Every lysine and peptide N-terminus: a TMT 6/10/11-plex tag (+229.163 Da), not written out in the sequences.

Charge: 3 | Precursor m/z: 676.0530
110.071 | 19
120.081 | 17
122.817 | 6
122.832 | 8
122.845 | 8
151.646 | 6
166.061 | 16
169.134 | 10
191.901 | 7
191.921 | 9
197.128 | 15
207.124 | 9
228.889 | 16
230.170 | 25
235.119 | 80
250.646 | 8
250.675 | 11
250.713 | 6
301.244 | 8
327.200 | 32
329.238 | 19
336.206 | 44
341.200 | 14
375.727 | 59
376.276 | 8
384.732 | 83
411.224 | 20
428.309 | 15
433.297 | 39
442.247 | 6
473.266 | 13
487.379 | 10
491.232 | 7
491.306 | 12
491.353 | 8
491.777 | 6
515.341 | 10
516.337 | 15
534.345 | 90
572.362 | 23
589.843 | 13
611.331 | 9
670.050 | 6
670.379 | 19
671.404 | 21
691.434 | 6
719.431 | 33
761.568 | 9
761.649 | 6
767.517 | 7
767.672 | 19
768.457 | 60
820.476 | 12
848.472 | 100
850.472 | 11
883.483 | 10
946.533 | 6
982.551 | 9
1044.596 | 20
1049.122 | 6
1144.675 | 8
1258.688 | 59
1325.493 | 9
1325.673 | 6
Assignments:
- 376.276: y1 +K
- 433.297: y2 +G
- 534.345: y3 +T
- 671.404: y4 +H
- 336.206: y4^2
- 768.457: y5 +P
- 384.732: y5^2
- 883.483: y6 +D
- 442.247: y6^2
- 982.551: y7 +V
- 491.777: y7^2
- 589.843: y9^2 +PV
- 329.238: b1 +V
- 428.309: b2 +V
- 515.341: b3 +S
- 572.362: b4 +G
- 719.431: b5 +F
- 848.472: b6 +E
- 1044.596: b8 +PV
- 1258.688: b10 +VD
- 516.337: y3-18
- 327.200: y4-18^2
- 375.727: y5-18^2
- 301.244: a1
- 691.434: a5
- 820.476: a6
- 670.050: p-18^3
- 670.379: p-17^3
- 169.134: int(PV-28)
- 197.128: int(PV)
- 207.124: int(PH-28)
- 235.119: int(PH)
- 411.224: int(PVVD)
- 110.071: Imm-H
- 120.081: Imm-F
- 230.170: tag ion
Call: VVSGFEPVVDPHTGK
Estimated probability: 99%
Modified residues: only the fixed ones; Matched intensity: 80%; Backbone bonds with an ion: 13 of 14; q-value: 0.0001; Neutral mass: 2025.137 Da

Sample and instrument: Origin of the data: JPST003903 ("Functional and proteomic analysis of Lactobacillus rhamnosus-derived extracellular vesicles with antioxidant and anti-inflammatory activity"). This one is from Lacticaseibacillus rhamnosus. Conditions of this sample: strain: BS-Pro-8 (KCTC 15876BP); material: bacterial vesicles (extracellular vesicles and cell-derived vesicles, pooled); method: TMT 6-plex, nano-LC C18, Orbitrap Exploris 480; tmt channels: extracellular vesicles and cell-derived vesicles. Protein cleavage by trypsin. The fragmentation method was HCD.